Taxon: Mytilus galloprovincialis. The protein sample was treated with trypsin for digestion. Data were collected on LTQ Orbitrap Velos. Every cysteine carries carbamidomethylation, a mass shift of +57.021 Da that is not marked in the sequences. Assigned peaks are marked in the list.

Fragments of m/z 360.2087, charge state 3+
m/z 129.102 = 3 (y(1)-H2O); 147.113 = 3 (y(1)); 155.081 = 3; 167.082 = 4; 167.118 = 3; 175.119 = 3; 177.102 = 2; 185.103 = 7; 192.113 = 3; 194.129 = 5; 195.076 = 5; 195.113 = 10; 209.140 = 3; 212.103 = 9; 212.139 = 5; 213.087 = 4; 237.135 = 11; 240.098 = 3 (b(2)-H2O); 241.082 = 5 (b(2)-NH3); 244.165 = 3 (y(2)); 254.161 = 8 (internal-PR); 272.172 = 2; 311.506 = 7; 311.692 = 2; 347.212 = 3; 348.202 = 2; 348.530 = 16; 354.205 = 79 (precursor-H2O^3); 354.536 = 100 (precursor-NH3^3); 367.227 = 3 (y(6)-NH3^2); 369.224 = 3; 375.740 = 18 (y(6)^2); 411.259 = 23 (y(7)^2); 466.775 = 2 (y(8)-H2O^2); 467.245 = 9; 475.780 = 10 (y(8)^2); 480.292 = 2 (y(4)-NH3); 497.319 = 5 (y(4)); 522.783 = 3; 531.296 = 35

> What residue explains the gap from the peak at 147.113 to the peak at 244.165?
The distance between the peaks is 97.052, which fits the residue mass of proline (P), 97.053.

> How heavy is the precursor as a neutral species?
That works out to 1077.604 Da: (m/z − 1.00728) × 3.

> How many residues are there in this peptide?
9 residues in total.

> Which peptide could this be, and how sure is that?
QEAPRPRPK, probability 0.99